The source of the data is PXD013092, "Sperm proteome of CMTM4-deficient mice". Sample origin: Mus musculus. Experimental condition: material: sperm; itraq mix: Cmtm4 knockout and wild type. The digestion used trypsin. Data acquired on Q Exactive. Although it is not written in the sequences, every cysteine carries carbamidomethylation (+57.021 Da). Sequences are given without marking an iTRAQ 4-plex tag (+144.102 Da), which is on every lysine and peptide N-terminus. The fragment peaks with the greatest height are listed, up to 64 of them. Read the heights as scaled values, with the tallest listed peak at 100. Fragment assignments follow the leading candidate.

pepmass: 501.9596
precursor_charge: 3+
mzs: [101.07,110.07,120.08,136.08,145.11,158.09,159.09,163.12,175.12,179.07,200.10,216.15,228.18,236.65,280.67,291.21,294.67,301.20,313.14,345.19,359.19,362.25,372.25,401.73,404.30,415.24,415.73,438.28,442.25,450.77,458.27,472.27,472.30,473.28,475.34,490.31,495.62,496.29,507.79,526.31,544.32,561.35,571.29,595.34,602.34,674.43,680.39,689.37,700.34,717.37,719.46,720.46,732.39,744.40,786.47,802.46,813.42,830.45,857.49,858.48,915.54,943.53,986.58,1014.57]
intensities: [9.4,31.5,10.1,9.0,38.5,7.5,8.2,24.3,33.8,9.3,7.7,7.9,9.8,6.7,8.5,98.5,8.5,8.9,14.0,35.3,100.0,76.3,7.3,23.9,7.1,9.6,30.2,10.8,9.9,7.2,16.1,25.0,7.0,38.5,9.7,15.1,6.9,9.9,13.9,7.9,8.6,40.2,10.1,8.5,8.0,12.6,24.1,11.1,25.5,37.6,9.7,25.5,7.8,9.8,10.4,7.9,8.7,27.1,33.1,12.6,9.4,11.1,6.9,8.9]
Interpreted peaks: y1+ +K 291.21, y2+ +A 362.25, y3+ +Q 490.31, y4+ +A 561.35, y5+ +L 674.43, b1+ +A 216.15, b4++ +SRE 294.67, b5+ +E 717.37, b5++ 359.19, b6+ +I 830.45, b6++ 415.73, b7+ +L 943.53, b7++ 472.27, b8+ +A 1014.57, b8++ 507.79, y3-H2O+ 472.30, y3-NH3+ 473.28, y4-NH3+ 544.32, b4-NH3+ 571.29, b5-NH3+ 700.34, b6-NH3+ 813.42, a5+ 689.37, a6+ 802.46, a7+ 915.54, a8+ 986.58, precursor-NH3+++ 496.29, internal AQ 200.10, immonium Q 101.07, intact tag 145.11
Peptide: ASREEILAQAK (very strong, 99%)
Modified residues: only the fixed ones | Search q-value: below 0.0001 | Protein's organism: Mus musculus | Observed mass: 1502.857 Da | Stretches of unproven order: S2-E4